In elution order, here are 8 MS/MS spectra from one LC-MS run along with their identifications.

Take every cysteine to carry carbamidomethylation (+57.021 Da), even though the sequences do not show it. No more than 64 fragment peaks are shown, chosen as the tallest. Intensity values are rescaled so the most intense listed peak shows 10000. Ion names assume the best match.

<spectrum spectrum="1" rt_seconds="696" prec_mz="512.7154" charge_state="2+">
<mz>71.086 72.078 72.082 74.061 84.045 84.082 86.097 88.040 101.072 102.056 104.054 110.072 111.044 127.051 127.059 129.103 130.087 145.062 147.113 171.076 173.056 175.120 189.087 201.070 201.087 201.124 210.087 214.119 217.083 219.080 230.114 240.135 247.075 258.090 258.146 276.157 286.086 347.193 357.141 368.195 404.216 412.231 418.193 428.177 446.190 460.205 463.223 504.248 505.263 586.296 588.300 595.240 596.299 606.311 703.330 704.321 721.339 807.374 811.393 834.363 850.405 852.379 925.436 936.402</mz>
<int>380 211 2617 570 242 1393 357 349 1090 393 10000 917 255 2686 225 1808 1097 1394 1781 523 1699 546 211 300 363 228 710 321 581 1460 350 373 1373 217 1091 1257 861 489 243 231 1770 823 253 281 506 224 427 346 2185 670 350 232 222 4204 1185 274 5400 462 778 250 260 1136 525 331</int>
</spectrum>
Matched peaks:
147.113  y1
276.157  y2
347.193  y3
404.216  y4
505.263  y5
606.311  y6
721.339  y7
852.379  y8
173.056  b2
129.103  y1-18
130.087  y1-17
258.146  y2-18
588.300  y6-18
703.330  y7-18
834.363  y8-18
286.086  b3-18
145.062  a2
189.087  DT-28 internal
201.087  AE internal
217.083  DT internal
219.080  DM-28 internal
230.114  TGA internal
247.075  DM internal
74.061  immonium T
84.045  immonium E-18
84.082  immonium K-17
88.040  immonium D
102.056  immonium E
104.054  immonium M
Top hit: GDMDTTGAEK (very high)
Mods: none; Theoretical neutral mass: 1023.4179 Da; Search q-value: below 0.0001

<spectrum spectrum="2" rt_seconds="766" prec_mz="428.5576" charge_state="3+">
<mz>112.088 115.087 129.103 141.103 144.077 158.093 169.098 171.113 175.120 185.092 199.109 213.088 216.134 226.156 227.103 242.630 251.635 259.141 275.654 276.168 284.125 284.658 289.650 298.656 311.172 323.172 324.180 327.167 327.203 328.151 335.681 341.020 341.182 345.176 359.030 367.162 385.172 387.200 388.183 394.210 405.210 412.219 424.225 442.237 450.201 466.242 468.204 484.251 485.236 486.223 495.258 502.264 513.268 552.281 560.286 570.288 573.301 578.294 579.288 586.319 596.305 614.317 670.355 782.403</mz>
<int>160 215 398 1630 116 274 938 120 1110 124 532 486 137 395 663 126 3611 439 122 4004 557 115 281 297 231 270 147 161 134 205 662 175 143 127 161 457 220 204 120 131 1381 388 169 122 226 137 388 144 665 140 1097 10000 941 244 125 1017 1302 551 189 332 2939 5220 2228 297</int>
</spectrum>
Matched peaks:
175.120  y1
276.168  y2
405.210  y3
502.264  y4
251.635  y4(2+)
573.301  y5
670.355  y6
335.681  y6(2+)
226.156  b2
341.182  b3
412.219  b4
513.268  b5
614.317  b6
782.403  b8
158.093  y1-17
259.141  y2-17
387.200  y3-18
388.183  y3-17
484.251  y4-18
485.236  y4-17
242.630  y4-18(2+)
327.167  y6-17(2+)
323.172  b3-18
394.210  b4-18
495.258  b5-18
596.305  b6-18
298.656  b6-18(2+)
586.319  a6
141.103  PA-28 internal
169.098  PA internal
171.113  TP-28 internal
185.092  PD-28 internal
199.109  TP internal
213.088  PD internal
227.103  PE internal
284.125  PDA internal
328.151  PET internal
385.172  PDAT internal
486.223  PDATT internal
112.088  immonium R-17
Top hit: KPDATTPAPETR (very high)
Mods: none; Theoretical neutral mass: 1282.6517 Da; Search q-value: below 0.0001

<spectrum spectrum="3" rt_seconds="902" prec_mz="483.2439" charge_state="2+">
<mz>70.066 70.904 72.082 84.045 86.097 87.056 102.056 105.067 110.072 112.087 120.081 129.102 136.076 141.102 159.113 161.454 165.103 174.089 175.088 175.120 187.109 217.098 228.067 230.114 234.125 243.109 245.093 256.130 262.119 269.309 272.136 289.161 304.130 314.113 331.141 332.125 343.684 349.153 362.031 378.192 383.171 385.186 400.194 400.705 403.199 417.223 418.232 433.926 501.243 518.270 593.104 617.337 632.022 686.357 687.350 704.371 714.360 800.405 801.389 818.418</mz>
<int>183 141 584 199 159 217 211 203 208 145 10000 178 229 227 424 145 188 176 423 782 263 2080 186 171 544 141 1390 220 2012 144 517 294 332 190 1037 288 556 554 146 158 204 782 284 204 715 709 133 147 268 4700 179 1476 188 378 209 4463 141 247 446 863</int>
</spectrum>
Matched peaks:
175.120  y1
289.161  y2
417.223  y3
518.270  y4
617.337  y5
704.371  y6
818.418  y7
262.119  b2
349.153  b3
272.136  y2-17
400.194  y3-17
501.243  y4-17
686.357  y6-18
687.350  y6-17
343.684  y6-18(2+)
800.405  y7-18
801.389  y7-17
400.705  y7-18(2+)
245.093  b2-17
331.141  b3-18
332.125  b3-17
234.125  a2
159.113  SV-28 internal
187.109  SV internal
230.114  TQ internal
243.109  QN internal
72.082  immonium V
84.045  immonium Q-17
87.056  immonium N
112.087  immonium R-17
120.081  immonium F
Top hit: FNSVTQNR (very high)
Mods: none; Theoretical neutral mass: 964.4726 Da; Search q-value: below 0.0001

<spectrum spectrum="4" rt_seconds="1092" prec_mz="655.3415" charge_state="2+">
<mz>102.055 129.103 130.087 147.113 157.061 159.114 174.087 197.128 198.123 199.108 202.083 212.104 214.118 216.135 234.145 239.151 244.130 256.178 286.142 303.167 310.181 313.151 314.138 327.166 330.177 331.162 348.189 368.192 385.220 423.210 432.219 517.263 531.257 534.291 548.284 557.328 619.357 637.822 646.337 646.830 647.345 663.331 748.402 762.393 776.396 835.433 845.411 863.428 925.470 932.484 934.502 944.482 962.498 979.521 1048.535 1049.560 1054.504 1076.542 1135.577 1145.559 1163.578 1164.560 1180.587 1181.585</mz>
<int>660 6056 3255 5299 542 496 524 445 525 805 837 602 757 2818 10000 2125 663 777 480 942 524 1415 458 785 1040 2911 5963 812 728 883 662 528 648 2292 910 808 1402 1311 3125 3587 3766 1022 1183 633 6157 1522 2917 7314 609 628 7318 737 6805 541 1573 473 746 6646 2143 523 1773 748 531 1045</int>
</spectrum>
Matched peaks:
147.113  y1
234.145  y2
348.189  y3
534.291  y5
663.331  y6
762.393  y7
925.470  y8
1054.504  y9
256.178  b2
385.220  b3
548.284  b4
647.345  b5
776.396  b6
863.428  b7
432.219  b7(2+)
962.498  b8
1076.542  b9
1163.578  b10
129.103  y1-18
130.087  y1-17
216.135  y2-18
330.177  y3-18
331.162  y3-17
517.263  y5-17
239.151  b2-17
368.192  b3-17
531.257  b4-17
845.411  b7-18
423.210  b7-18(2+)
944.482  b8-18
1145.559  b10-18
619.357  a5
748.402  a6
835.433  a7
934.502  a8
1135.577  a10
646.337  prec-18(2+)
646.830  prec-17(2+)
174.087  NS-28 internal
202.083  NS internal
214.118  VN internal
102.055  immonium E
Top hit: VREYVESVNSK (very high)
Mods: none; Theoretical neutral mass: 1308.6674 Da; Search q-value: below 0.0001

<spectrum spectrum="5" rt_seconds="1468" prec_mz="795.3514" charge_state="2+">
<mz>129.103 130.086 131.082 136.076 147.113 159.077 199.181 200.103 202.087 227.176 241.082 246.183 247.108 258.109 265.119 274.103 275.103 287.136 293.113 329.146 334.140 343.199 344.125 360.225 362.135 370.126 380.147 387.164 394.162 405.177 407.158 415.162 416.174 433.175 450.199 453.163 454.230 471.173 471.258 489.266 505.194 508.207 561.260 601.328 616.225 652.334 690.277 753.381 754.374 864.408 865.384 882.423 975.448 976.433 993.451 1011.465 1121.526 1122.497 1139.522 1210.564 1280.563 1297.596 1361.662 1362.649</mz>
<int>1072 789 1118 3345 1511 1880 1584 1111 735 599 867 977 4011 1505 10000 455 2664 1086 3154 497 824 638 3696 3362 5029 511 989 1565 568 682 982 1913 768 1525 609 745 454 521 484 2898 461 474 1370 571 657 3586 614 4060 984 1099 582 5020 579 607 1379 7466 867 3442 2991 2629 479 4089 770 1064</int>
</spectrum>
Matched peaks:
147.113  y1
246.183  y2
360.225  y3
489.266  y4
652.334  y5
753.381  y6
882.423  y7
1011.465  y8
1139.522  y9
1210.564  y10
1297.596  y11
293.113  b2
380.147  b3
129.103  y1-18
130.086  y1-17
343.199  y3-17
471.258  y4-18
864.408  y7-18
993.451  y8-18
1122.497  y9-17
561.260  y9-18(2+)
1280.563  y11-17
275.103  b2-18
362.135  b3-18
433.175  b4-18
690.277  b6-18
265.119  a2
131.082  SA-28 internal
159.077  SA internal
200.103  AQ internal
258.109  QE internal
287.136  SAQ internal
329.146  AQE internal
394.162  ETY internal
407.158  YEN internal
450.199  YSAQ internal
508.207  TYEN internal
136.076  immonium Y
Top hit: EYSAQEETYENVK (very high)
Mods: none; Theoretical neutral mass: 1588.6893 Da; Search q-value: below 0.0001

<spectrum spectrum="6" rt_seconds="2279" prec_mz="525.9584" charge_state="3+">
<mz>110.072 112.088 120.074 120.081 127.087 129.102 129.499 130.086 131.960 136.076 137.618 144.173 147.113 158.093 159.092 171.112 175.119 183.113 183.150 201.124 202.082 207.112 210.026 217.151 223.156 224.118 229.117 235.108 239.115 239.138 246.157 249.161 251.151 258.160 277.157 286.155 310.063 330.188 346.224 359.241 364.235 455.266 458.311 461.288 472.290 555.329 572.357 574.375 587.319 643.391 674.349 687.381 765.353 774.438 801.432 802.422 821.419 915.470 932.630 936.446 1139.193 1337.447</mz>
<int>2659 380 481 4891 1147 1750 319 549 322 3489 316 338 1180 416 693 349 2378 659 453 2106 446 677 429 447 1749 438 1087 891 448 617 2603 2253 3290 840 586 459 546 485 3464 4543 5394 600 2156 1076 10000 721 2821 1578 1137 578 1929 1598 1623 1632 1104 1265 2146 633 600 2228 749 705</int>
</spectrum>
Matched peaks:
175.119  y1
246.157  y2
359.241  y3
458.311  y4
572.357  y5
687.381  y6
801.432  y7
915.470  y8
251.151  b2
364.235  b3
461.288  b4
574.375  b5
158.093  y1-17
555.329  y5-17
346.224  b3-18
643.391  b6-18
223.156  a2
183.113  LS-18 internal
201.124  LS internal
202.082  SN internal
110.072  immonium H
112.088  immonium R-17
Top hit: HILPLSNNDNVIAR (very high)
Mods: none; Theoretical neutral mass: 1574.8529 Da; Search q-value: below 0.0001

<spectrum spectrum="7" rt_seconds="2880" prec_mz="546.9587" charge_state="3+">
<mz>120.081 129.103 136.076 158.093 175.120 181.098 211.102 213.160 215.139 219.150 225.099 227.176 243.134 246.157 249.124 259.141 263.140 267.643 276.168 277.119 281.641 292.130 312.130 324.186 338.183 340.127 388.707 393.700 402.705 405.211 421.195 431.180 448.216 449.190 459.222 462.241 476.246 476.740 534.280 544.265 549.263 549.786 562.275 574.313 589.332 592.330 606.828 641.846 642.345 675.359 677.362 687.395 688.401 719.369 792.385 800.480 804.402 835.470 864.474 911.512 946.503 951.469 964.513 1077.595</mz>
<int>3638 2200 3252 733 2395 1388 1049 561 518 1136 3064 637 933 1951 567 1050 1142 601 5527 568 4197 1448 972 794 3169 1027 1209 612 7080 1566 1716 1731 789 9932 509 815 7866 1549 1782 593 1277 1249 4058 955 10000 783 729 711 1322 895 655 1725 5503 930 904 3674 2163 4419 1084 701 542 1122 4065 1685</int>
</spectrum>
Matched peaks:
175.120  y1
276.168  y2
405.211  y3
476.246  y4
589.332  y5
688.401  y6
835.470  y7
964.513  y8
1077.595  y9
225.099  b2
312.130  b3
449.190  b4
562.275  b5
281.641  b5(2+)
675.359  b6
338.183  b6(2+)
804.402  b7
402.705  b7(2+)
951.469  b8
158.093  y1-17
259.141  y2-17
459.222  y4-17
946.503  y8-18
431.180  b4-18
544.265  b5-18
393.700  b7-18(2+)
421.195  a4
534.280  a5
213.160  VL internal
215.139  LE-28 internal
227.176  IL internal
243.134  LE internal
249.124  EF-28 internal
277.119  EF internal
120.081  immonium F
Top hit: HSSHILEFVLAETR (very high)
Mods: none; Theoretical neutral mass: 1637.8526 Da; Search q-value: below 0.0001

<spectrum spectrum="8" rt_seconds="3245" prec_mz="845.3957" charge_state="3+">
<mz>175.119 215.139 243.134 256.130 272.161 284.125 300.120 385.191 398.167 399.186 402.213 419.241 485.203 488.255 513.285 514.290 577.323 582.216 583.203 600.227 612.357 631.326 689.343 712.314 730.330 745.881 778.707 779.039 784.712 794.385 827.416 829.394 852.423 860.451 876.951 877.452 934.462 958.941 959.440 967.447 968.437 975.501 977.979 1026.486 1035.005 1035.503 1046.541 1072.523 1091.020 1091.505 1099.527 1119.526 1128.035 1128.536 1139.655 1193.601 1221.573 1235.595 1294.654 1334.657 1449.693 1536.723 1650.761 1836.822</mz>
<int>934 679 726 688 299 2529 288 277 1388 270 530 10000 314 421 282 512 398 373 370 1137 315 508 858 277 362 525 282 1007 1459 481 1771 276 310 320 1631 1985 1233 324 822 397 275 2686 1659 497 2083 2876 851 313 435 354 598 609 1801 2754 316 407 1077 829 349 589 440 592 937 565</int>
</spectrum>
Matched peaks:
175.119  y1
419.241  y3
631.326  y5
794.385  y6
1221.573  y10
689.343  y11(2+)
745.881  y12(2+)
827.416  y13(2+)
876.951  y14(2+)
934.462  y15(2+)
977.979  y16(2+)
1035.005  y17(2+)
1099.527  y18(2+)
1128.035  y19(2+)
784.712  y20(3+)
402.213  y3-17
1026.486  y17-17(2+)
1091.020  y18-17(2+)
1119.526  y19-17(2+)
284.125  PGE internal
398.167  PGEN internal
485.203  PGENS internal
600.227  PGENSD internal
877.452  y14(2+) 13C
1035.503  y17(2+) 13C
1128.536  y19(2+) 13C
Top hit: [Gln->pyro-Glu]-QAPGENSDVYLRPCAVYPDPFR (very high)
Mods: cyclisation to pyroglutamate on the N-terminus; Theoretical neutral mass: 2533.1696 Da; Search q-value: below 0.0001

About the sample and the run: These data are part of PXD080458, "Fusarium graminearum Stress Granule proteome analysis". The sample derives from Fusarium graminearum. Peptides were produced with trypsin as the protease. Tandem mass spectra were obtained on Q Exactive.